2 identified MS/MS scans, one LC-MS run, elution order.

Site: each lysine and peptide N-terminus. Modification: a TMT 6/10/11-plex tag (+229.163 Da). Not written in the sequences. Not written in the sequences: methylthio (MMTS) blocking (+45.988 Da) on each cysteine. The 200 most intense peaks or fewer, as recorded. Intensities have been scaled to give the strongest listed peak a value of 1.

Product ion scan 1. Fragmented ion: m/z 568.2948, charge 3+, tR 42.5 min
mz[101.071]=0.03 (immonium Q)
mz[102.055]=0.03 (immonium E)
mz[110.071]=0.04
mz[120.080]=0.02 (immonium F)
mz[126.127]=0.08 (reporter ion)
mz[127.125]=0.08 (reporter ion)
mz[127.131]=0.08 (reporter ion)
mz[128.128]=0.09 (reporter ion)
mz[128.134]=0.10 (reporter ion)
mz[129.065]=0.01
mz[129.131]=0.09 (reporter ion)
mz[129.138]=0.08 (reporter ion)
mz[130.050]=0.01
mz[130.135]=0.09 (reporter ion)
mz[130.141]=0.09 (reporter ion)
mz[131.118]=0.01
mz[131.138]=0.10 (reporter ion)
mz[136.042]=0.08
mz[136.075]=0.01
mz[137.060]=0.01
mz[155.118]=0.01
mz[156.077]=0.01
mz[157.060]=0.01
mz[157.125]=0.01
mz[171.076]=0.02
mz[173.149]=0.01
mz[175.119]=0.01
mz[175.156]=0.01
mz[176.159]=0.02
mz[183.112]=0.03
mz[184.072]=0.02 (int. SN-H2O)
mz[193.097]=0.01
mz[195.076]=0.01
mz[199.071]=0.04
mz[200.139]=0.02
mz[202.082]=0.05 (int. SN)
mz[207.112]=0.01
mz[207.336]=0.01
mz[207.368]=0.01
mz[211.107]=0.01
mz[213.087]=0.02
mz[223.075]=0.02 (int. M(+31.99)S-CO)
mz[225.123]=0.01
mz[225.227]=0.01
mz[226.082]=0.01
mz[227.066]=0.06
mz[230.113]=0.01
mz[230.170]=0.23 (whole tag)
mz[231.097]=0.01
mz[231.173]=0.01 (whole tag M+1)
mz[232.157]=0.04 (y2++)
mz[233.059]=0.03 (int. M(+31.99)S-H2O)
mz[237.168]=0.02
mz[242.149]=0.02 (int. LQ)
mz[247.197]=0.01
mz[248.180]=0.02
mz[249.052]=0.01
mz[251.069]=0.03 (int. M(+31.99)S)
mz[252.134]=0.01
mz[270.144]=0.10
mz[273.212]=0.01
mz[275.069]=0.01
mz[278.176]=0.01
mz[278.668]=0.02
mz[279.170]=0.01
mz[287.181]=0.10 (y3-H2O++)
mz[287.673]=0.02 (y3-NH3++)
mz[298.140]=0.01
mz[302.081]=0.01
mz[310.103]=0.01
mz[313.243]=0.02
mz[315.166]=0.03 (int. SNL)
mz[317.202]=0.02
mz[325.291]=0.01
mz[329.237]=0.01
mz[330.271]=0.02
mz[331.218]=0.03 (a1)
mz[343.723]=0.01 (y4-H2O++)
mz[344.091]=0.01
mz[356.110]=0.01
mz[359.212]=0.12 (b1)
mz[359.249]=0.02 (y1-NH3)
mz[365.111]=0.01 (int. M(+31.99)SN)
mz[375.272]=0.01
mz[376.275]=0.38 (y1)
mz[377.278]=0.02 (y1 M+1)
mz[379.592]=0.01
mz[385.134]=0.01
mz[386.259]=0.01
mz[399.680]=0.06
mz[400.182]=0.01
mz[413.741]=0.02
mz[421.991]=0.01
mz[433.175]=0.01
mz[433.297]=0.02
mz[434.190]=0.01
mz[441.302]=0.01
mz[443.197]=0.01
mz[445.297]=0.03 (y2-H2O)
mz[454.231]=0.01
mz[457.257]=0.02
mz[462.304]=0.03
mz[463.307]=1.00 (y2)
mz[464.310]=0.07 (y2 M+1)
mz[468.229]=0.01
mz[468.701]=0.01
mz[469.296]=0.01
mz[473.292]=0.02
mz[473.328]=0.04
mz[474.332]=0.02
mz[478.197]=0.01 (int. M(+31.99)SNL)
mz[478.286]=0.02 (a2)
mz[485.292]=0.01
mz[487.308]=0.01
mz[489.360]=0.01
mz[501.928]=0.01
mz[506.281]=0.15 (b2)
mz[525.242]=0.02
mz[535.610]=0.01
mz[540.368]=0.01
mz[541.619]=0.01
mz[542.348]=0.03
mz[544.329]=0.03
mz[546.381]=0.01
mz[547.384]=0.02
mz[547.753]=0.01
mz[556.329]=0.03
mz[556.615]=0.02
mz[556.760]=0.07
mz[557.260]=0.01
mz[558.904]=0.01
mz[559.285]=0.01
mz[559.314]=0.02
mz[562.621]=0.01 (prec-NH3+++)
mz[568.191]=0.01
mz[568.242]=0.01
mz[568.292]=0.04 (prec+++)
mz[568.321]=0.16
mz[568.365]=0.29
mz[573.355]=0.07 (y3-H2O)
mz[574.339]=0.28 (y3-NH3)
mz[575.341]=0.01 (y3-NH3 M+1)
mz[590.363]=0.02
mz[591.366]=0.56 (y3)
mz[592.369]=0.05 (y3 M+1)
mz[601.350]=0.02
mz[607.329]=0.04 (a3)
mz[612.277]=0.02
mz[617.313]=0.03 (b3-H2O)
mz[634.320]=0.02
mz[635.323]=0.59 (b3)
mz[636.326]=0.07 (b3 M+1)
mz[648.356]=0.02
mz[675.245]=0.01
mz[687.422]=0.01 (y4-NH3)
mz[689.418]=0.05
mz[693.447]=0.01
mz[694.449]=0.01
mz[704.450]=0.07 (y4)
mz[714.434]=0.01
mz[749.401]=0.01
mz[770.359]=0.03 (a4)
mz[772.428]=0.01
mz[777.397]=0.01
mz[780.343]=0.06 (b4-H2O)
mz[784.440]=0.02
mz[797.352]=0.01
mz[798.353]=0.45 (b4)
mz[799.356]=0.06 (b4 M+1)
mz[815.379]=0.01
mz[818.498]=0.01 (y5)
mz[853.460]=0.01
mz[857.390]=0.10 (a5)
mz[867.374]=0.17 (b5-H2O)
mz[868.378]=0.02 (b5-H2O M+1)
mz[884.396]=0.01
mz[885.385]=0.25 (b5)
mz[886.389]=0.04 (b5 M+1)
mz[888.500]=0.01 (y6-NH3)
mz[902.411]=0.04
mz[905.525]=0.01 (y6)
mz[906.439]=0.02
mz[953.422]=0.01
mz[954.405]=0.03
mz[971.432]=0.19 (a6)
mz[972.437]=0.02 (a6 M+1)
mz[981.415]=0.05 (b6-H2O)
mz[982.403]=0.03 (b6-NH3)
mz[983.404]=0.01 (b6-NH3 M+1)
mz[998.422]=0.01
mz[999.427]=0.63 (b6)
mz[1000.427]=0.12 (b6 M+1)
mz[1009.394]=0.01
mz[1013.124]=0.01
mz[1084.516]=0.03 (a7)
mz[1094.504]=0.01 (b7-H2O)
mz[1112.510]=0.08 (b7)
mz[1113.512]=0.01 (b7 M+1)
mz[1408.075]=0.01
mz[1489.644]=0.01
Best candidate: EFEM(+31.99)SNLQSK (90%)

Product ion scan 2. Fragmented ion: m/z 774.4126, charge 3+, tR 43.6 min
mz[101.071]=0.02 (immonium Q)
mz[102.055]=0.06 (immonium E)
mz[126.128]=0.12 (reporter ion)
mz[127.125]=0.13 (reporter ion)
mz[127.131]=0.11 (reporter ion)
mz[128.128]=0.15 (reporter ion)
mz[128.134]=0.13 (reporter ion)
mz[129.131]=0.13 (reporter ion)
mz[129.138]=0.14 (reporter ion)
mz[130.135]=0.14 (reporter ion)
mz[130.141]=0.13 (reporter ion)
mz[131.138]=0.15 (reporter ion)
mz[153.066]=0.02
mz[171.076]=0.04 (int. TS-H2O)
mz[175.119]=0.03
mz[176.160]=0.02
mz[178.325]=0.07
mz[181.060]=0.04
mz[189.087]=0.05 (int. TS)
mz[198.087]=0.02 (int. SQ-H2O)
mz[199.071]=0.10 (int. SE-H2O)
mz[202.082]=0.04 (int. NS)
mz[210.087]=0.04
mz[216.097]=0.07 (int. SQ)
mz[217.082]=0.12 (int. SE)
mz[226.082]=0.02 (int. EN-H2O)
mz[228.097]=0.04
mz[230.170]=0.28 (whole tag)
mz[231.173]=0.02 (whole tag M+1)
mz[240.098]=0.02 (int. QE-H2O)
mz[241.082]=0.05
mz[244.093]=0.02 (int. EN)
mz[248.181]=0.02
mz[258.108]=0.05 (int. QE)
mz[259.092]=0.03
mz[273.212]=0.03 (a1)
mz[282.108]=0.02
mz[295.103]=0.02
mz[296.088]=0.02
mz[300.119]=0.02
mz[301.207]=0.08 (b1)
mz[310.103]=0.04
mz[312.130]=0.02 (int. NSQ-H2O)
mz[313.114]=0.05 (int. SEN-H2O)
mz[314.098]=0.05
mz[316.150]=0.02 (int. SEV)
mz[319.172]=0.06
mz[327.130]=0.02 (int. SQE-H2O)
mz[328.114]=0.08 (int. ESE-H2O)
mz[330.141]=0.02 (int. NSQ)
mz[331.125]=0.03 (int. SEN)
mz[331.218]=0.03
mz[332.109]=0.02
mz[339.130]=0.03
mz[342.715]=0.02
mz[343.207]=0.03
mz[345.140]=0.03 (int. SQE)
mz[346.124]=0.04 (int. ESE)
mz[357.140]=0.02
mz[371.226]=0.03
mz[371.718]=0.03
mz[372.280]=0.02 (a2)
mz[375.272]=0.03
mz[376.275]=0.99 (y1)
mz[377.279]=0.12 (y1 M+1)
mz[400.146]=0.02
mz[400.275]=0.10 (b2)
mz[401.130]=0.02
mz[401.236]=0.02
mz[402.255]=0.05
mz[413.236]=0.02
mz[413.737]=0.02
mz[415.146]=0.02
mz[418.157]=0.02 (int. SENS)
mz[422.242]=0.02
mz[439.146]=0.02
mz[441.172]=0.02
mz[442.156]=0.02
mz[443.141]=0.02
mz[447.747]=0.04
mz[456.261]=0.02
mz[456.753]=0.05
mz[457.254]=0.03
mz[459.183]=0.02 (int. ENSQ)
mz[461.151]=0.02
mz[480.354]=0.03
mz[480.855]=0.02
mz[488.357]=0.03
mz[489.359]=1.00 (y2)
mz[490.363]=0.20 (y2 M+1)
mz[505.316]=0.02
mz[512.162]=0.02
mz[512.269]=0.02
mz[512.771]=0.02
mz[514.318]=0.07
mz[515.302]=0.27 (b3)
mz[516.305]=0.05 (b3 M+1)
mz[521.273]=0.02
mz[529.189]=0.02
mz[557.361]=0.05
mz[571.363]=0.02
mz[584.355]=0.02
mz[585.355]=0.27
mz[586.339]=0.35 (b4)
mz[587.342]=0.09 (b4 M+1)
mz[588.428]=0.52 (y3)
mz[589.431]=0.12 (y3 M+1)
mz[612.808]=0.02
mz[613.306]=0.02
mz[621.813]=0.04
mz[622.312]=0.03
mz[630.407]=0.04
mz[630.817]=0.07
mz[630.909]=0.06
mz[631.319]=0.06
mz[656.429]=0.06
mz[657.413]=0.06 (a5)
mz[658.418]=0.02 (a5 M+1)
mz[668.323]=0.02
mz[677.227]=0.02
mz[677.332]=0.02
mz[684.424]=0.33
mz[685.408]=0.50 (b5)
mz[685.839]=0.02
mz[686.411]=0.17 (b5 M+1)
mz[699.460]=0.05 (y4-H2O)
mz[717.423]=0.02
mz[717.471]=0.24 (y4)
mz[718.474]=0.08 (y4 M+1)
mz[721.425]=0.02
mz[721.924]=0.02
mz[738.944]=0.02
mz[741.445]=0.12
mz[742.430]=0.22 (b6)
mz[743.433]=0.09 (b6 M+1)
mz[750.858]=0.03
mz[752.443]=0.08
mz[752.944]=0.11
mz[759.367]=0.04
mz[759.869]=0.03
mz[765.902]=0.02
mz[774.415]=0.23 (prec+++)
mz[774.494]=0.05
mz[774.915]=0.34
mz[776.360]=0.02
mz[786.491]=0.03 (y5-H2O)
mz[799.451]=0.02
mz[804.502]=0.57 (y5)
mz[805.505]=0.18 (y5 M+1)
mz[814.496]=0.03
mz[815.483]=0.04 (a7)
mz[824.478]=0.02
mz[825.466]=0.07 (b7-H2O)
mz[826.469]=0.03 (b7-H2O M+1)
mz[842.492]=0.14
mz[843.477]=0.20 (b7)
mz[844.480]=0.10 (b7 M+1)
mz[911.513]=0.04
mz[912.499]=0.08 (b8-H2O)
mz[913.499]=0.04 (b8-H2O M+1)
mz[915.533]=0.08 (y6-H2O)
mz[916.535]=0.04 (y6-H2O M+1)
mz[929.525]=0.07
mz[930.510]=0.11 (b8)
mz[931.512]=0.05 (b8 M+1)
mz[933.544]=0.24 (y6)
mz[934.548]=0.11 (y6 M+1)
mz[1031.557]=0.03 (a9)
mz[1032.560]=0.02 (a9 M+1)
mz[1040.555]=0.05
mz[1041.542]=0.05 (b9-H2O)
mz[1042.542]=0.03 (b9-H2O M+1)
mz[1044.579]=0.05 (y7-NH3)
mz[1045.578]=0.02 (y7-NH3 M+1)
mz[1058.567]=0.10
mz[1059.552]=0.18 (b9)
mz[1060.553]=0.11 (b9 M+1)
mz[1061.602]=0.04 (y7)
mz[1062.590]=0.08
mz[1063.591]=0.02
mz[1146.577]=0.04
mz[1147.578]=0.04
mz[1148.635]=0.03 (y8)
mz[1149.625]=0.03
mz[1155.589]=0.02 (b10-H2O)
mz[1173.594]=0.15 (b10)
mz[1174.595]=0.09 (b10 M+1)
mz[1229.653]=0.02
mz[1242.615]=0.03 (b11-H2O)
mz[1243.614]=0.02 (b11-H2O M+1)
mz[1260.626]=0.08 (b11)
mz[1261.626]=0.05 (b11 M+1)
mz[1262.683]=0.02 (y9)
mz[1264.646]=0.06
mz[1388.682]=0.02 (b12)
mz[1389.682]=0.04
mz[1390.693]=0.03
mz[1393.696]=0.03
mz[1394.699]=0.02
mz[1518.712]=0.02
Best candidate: AVN(+0.98)AVGTSENSQESEVIK (95%)

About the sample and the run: The biological source of the sample is Mus musculus. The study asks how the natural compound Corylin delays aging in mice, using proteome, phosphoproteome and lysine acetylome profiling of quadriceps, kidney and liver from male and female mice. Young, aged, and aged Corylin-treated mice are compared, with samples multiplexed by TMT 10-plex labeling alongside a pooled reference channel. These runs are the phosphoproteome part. Sample details: strain: C57BL/6J; material: quadriceps muscle; extract: TiO2 phosphopeptide enrichment (acetyl-lysine flow-through); sex: female; mixed groups: young, aged, aged + Corylin, pooled reference. Enzymatic digestion was performed using trypsin. Instrument = Orbitrap Fusion Lumos.